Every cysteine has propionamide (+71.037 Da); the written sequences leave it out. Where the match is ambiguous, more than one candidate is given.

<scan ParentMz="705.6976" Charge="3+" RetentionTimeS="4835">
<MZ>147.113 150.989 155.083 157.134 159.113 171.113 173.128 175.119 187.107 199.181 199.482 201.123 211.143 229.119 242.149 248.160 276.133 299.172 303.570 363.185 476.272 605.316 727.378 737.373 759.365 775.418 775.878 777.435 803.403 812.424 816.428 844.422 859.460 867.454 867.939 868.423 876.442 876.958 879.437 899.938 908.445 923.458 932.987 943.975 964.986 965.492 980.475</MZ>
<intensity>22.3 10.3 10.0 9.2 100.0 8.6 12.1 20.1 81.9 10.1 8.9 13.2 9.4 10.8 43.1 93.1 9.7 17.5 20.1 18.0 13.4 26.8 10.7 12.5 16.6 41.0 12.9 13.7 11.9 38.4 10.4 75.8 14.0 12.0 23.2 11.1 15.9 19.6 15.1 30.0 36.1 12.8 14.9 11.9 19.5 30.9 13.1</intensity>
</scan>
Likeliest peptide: no peptide assigned

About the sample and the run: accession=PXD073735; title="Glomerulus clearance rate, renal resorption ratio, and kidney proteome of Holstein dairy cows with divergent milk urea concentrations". Species sampled: Bos taurus. Sample conditions: strain: German Holstein; material: kidney cortex and medulla; medium: total mixed ration, 15% crude protein. Protease for the digest: trypsin. The instrument used was Q Exactive HF.